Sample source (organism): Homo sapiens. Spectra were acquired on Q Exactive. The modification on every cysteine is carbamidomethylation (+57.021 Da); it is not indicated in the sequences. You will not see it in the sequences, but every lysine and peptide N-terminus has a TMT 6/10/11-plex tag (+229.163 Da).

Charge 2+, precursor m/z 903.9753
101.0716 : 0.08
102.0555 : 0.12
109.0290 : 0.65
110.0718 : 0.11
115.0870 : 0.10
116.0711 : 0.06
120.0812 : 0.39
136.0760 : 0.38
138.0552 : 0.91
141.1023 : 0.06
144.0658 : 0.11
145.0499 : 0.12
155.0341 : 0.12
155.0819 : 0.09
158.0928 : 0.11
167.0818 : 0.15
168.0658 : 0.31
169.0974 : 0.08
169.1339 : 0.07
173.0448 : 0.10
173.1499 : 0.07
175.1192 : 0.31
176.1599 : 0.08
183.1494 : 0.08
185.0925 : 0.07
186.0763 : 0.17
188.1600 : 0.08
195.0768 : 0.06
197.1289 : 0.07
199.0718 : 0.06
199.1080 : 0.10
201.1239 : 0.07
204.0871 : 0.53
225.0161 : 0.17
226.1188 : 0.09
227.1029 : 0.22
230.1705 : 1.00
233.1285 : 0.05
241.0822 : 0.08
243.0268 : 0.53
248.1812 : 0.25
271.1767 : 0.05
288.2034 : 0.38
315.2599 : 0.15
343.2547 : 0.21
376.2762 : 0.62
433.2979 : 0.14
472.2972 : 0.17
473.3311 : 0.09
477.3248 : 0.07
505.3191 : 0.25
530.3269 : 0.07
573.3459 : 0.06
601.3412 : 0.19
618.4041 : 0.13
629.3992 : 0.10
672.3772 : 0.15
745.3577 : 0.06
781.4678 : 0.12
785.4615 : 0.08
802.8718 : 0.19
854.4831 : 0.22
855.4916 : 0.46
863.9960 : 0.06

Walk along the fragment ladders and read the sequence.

Neutral precursor mass: 1805.936 Da, from m/z 903.9753 at charge 2+.

y ladder from the C-terminus, baseline water + proton = 19.018:
y1 175.1192: +156.1014 = R
y2 288.2034: +113.0842 = L/I
y4 530.3269: +242.1235 = a mass that would fit E + L/I
y5 629.3992: +99.0723 = V
y7 855.4916: +226.0924 = a mass that would fit E + P
Last y ion to whole peptide (MH+): 951.45 = residues left unassigned

b fragments, read from the N-terminus, starting with one proton (1.007):
b1 343.2547: +342.2474 = L/I with the terminal +229.16
b2 472.2972: +129.0425 = E
b3 601.3412: +129.0440 = E
b4 672.3772: +71.0360 = A
b5 785.4615: +113.0843 = L/I

Given the precursor mass, the b ion at 785.4615 and the y ion at 855.4916 break bonds that are 167.00 apart: S(+79.97)

That gives LEEALS[Phospho]<226.0924>V<242.1235>LR; these steps do not settle the rest. Leu and Ile weigh the same, so both are written L.

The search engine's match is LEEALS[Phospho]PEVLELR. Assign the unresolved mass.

The gap of 226.0924 is PE, calculated 226.095.
The gap of 242.1235 is LE, calculated 242.127.
Calculated mass 1805.938 Da; observed 1805.936 Da.

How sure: 99%
Interpreted peaks:
ion	m/z
imm(E)	102.0555
y(1)-17	158.0928
y(1)	175.1192
tag ion	230.1705
y(2)-17	271.1767
y(2)	288.2034
a(1)	315.2599
b(1)	343.2547
b(2)	472.2972
y(4)	530.3269
a(3)	573.3459
b(3)	601.3412
y(5)	629.3992
b(4)	672.3772
b(5)	785.4615
b(6)-98	854.4831
y(7)	855.4916